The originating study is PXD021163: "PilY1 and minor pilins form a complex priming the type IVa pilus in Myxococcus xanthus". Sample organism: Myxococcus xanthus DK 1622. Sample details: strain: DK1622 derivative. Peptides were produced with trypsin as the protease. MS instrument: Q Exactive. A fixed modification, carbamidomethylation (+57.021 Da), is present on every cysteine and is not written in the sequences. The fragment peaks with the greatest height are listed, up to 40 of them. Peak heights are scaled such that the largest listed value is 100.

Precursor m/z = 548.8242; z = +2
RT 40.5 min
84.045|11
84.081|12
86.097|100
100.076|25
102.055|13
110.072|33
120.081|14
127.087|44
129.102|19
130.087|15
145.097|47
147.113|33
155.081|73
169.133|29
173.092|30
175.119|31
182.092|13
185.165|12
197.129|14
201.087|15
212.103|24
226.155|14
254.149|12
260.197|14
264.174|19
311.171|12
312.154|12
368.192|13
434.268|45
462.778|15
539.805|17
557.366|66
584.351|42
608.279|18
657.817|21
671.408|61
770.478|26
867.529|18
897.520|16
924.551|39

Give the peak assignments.
imm. L/I (86.10), b2-H2O (155.08), y5 (557.37), y6 (671.41), a2 (145.10), y8^2 (434.27), y9 (924.55), y1 (147.11), b2 (173.09), int(PV-CO) (169.13), y7 (770.48), b3-H2O (212.10), y1-H2O (129.10), y8 (867.53), y1-NH3 (130.09), y9^2 (462.78), int(PV) (197.13), y2 (260.20), int(GPVN) (368.19), imm. K-NH3 (84.08), int(PVN) (311.17), int(GPV) (254.15)

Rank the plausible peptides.
ATGPVNPSLIK (confidence 99%)

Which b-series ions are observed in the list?
b2.

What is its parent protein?
HTH OST-type domain-containing protein (MXAN_0030, Q1DGB0), residues 226 to 236.